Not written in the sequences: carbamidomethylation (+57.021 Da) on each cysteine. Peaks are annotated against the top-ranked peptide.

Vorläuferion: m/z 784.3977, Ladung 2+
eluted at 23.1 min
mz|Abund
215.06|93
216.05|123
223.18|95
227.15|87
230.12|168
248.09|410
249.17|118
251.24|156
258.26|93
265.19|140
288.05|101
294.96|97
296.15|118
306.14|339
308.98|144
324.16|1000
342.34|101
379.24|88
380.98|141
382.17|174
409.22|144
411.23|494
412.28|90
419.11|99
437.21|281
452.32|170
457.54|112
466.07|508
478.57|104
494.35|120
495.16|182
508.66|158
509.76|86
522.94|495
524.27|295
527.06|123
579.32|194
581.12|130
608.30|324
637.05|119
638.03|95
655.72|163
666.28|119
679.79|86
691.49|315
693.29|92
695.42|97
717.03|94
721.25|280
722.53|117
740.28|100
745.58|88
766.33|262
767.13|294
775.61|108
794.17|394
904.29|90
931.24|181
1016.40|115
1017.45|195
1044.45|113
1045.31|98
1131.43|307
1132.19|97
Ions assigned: y2 = 248.09 | y3 = 411.23 | y4 = 524.27 | y8 = 1017.45 | y9 = 1131.43 | y11^2+ = 691.49 | b3 = 324.16 | b4 = 437.21 | b6 = 666.28 | b7 = 794.17 | b8 = 931.24 | b8^2+ = 466.07 | b9 = 1044.45 | b9^2+ = 522.94 | y2-H2O = 230.12 | b3-H2O = 306.14 | b4-H2O = 419.11 | a3 = 296.15 | a4 = 409.22 | precursor-H2O^2+ = 775.61 | y3 iso1 = 412.28
Ranked matches:
1. GEHINDQHIIYTK (confidence 99%)
Modified residues: none
Explained intensity: 52%
Neutral mass: 1566.781 Da
Order not shown by the fragments: G1-E2, T12-K13

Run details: The analysed material came from Bacillus subtilis subsp. subtilis NCIB 3610 = ATCC 6051 = DSM 10. Recorded for this sample: strain: NCIB 3610; material: pellicle biofilm cells; time: 28 h. enzyme=trypsin. MS/MS fragmentation: HCD. Low-resolution MS/MS; allow 0.5 m/z on fragment masses.